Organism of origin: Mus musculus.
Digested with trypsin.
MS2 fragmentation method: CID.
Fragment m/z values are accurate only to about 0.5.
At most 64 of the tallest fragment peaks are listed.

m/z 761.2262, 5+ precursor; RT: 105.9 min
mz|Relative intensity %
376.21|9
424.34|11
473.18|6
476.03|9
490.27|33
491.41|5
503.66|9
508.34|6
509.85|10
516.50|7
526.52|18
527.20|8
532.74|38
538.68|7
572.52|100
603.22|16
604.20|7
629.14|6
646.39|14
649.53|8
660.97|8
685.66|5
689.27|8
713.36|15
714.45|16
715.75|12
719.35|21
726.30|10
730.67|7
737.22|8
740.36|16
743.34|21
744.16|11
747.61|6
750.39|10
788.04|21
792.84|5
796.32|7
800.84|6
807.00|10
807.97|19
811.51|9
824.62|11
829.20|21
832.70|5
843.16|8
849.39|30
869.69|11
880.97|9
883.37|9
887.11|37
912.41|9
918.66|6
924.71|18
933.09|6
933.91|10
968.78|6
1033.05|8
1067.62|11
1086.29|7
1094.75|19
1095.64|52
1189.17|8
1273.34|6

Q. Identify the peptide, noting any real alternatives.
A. [TMT6plex]-RFQSVPAQPGQTSPLLQYFGILLDQGQLNK[TMT6plex] - 99%

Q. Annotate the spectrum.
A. [(376.21, "y1+ +K[TMT6plex]"), (490.27, "y2+ +N"), (603.22, "y3+ +L"), (629.14, "y9++"), (1189.17, "y19++"), (424.34, "b5++"), (508.34, "b7++ +PA"), (572.52, "b8++ +Q"), (912.41, "b15++"), (968.78, "b16++ +L"), (1033.05, "b17++ +Q"), (713.36, "b11++ or y4-H2O+"), (714.45, "y11++ or y4-NH3+"), (491.41, "y2+ M+1"), (604.20, "y3+ M+1")]

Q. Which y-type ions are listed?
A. y1, y2, y3, y9 and y19.

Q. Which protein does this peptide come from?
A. Clathrin heavy chain 1 (Cltc, Q68FD5), residues 400 to 429; it is shared, with other genes numbering 1.

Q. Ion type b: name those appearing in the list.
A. b5, b7, b8, b15, b16 and b17.